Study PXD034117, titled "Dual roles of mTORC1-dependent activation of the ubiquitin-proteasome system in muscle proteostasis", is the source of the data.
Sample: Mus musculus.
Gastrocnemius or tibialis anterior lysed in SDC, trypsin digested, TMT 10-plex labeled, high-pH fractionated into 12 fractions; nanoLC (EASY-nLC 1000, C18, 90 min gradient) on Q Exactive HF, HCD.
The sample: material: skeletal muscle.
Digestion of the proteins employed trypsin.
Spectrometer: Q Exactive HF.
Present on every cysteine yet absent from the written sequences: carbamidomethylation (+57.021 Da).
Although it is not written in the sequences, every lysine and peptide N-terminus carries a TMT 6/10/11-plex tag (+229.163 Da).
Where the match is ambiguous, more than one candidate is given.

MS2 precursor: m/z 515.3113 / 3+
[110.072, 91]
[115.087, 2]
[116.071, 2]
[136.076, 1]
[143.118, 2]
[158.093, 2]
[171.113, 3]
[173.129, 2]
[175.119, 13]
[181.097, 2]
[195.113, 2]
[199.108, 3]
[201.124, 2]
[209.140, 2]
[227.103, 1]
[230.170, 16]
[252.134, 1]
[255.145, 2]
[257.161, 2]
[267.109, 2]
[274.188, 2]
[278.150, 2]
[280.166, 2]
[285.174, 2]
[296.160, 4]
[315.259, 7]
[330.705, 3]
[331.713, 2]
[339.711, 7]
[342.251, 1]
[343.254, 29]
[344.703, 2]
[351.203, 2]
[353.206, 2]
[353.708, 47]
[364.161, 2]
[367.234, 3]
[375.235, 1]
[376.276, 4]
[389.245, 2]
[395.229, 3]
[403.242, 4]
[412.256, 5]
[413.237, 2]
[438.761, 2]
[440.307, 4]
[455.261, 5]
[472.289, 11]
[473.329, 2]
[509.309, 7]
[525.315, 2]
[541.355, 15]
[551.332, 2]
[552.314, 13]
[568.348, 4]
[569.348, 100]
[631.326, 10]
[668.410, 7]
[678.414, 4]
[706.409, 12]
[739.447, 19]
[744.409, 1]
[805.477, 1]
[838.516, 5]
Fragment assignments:
175.119: y1
274.188: y2
375.235: y3
472.289: y4
285.174: y5^2
668.410: y6
739.447: y7
838.516: y8
343.254: b1
440.307: b2
569.348: b3
706.409: b4
353.708: b4^2
805.477: b5
403.242: b5^2
438.761: b6^2
158.093: y1-NH3
257.161: y2-NH3
455.261: y4-NH3
552.314: y5-NH3
344.703: b4-H2O^2
315.259: a1
541.355: a3
678.414: a4
509.309: parent-H2O^3
143.118: int. VA-CO
171.113: int. VA
173.129: int. TV-CO
181.097: int. PT-H2O
195.113: int. PP
199.108: int. PT
201.124: int. TV
227.103: int. PE
267.109: int. EH
278.150: int. PPT-H2O
296.160: int. PPT
364.161: int. PEH
367.234: int. VAVP
395.229: int. VPPT
110.072: immonium H
230.170: whole tag
Leading candidate: LPEHVAVPPTVR, 99%
Chemical formula: C68[13C]4H119N18[15N]O18; Backbone bonds with an ion: 11 of 11; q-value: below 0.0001; Species: Mus musculus; Neutral mass: 1542.912 Da; Residues whose order the peaks leave open: none